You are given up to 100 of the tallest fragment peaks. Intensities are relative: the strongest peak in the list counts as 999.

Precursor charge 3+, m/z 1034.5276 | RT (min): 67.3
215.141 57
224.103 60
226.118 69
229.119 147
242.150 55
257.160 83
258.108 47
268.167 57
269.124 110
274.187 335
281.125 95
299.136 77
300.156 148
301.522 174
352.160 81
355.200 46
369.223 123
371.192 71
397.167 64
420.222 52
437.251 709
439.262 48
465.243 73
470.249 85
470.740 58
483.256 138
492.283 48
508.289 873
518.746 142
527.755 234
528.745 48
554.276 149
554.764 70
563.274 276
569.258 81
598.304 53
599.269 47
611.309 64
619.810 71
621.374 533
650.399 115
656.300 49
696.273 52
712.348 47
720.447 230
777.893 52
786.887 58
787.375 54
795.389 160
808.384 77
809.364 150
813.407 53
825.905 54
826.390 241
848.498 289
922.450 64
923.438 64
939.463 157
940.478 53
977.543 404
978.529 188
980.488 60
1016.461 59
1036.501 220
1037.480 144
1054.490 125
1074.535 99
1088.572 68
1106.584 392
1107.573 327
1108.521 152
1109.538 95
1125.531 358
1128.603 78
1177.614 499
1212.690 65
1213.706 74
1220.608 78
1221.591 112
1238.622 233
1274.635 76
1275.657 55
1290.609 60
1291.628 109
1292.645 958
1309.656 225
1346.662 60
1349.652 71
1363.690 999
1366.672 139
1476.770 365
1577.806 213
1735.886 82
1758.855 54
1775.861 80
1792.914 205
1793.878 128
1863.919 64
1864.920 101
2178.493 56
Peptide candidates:
1) QMHTASGLLDALAGGTTLADAEEQVLAYVR	almost certain
Modifications: none; Chemical formula: C133H217N37O46S; Theoretical neutral mass: 3100.5499 Da; Error: +3.6 ppm; Share of listed intensity explained: 78%; Cleavages seen: 23 of 29; Neutral mass: 3100.561 Da; Residues whose order the peaks leave open: Q1-H3, T4-A5, S6-L8, V29-R30
Fragment annotation: y2 274.187; y3 437.251; y4 508.289; y5 621.374; y6 720.447; y7 848.498; y8 977.543; y9 1106.584; y10 1177.614; y11 1292.645; y12 1363.690; y13 1476.770; y14 1577.806; y16 1735.886; y17 1792.914; y18 1863.919; b3 397.167; b5 569.258; b8 826.390; b9 939.463; b10 1054.490; b10²⁺ 527.755; b11 1125.531; b11²⁺ 563.274; b12 1238.622; b12²⁺ 619.810; b13 1309.656; b14 1366.672; b15²⁺ 712.348; b17²⁺ 813.407; y2-NH3 257.160; y3-NH3 420.222; y9-H2O 1088.572; y11-H2O 1274.635; y12-NH3 1346.662; y17-NH3 1775.861; y19-NH3²⁺ 980.488; b7-NH3 696.273; b8-H2O 808.384; b8-NH3 809.364; b9-NH3 922.450; b10-H2O 1036.501; b10-NH3 1037.480; b10-H2O²⁺ 518.746; b11-NH3 1108.521; b11-H2O²⁺ 554.276; b11-NH3²⁺ 554.764; b12-H2O 1220.608; b12-NH3 1221.591; b12-NH3²⁺ 611.309; b13-H2O 1291.628; b14-NH3 1349.652; internal-TL 215.141; internal-LD 229.119; internal-LAG 242.150; internal-EQ 258.108; internal-LDA 300.156; internal-DALA 371.192; y18 13C 1864.920

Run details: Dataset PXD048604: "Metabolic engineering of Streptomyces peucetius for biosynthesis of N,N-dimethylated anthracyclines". The analysed material came from Streptomyces peucetius subsp. caesius. Proteolysis was carried out with trypsin. The instrument was Q Exactive HF, and the fragmentation method was HCD.